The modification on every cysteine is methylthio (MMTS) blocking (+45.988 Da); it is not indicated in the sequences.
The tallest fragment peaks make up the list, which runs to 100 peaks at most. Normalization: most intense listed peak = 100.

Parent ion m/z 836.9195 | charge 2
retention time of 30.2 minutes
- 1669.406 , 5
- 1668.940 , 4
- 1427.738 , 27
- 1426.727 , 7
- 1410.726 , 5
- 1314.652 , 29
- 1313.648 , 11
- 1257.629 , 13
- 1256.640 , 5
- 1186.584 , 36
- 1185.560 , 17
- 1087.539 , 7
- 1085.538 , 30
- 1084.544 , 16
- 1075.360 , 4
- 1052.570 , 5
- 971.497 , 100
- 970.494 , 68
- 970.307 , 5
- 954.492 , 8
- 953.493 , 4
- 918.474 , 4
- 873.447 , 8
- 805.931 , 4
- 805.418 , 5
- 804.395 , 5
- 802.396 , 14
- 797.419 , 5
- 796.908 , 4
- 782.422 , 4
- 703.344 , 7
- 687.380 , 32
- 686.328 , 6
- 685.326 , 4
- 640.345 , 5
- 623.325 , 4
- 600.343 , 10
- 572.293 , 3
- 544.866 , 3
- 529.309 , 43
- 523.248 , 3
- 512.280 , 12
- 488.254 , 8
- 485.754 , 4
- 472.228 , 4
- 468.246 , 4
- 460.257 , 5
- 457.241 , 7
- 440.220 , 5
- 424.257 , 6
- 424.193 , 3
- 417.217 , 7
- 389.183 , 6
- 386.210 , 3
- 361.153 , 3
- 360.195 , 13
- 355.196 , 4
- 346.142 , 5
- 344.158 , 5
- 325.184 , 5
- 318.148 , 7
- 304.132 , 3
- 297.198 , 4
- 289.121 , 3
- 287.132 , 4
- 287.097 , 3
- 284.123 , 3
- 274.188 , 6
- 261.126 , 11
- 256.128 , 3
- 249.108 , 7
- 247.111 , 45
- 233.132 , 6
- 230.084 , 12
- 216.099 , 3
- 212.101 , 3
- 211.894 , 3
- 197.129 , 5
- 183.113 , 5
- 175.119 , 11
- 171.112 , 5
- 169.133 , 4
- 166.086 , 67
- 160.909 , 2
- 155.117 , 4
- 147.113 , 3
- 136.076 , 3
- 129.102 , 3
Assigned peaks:
- y1, 175.119
- b2-CH4SO, 183.113
- b2, 247.111
- int SAP, 256.128
- y2, 274.188
- int PAD, 284.123
- int M[Oxidation]LG, 318.148
- int GATN, 344.158
- int PGTV, 355.196
- b3, 360.195
- int M[Oxidation]LGA, 389.183
- b4, 417.217
- b5-CH4SO, 424.257
- a5, 460.257
- y10 2+, 485.754
- b5, 488.254
- y5-NH3, 512.280
- y5, 529.309
- y6, 600.343
- b7-H2O, 685.326
- y7, 687.380
- b7, 703.344
- y9, 873.447
- y10, 970.494
- y11, 1084.544
- y14, 1313.648
- y15, 1426.727
Likeliest peptide: VM[Oxidation]LGATNPADSAPGTVR (confidence 99%)
Chemical formula: C69H117N21O25S; Error: -0.3 ppm; Share of listed intensity explained: 39%; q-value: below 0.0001; Neutral mass: 1671.824 Da; Order taken from the database: V1-M2, A9-D10, P13-T15

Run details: Species: Diaphorina citri. The digest was prepared with trypsin. The mass spectrometer used for acquisition was Q Exactive.